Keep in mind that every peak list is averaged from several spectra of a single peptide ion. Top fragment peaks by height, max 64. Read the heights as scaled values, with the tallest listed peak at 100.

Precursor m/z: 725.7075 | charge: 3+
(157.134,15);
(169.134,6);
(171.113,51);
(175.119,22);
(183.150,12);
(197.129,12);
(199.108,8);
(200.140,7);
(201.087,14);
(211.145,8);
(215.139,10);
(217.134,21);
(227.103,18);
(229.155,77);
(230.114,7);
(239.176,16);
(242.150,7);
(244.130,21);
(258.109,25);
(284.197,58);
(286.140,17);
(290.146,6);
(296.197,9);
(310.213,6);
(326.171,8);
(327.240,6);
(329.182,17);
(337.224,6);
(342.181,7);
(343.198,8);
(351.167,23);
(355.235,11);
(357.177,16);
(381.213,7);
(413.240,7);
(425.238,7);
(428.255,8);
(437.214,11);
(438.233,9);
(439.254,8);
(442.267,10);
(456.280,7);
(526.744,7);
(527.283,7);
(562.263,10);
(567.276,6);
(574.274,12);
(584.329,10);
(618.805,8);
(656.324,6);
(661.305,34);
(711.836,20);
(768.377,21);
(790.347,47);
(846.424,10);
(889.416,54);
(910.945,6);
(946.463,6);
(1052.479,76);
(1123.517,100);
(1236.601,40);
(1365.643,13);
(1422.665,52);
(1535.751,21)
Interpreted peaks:
y1 175.119
y2 290.146
y3 437.214
y4 574.274
y5 661.305
y6 790.347
y7 889.416
y8 1052.479
y8(2+) 526.744
y9 1123.517
y9(2+) 562.263
y10 1236.601
y10(2+) 618.805
y11 1365.643
y12 1422.665
y12(2+) 711.836
y13 1535.751
y13(2+) 768.377
y15(2+) 846.424
y16(2+) 910.945
y17(2+) 946.463
b2 171.113
b3 284.197
b4 355.235
b4-H2O 337.224
a4 327.240
internal AE 201.087
internal AEG 258.109
internal EGV 286.140
internal AEGV 357.177
internal LGEI 413.240
Candidate sequences: {"GLLAEGVLGEIAYVESHFDR": "99%"}
Formula: C98H151N25O31
Theoretical neutral mass: 2174.1008 Da

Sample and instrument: Organism(s): Escherichia coli. Tandem mass spectra were obtained by HCD.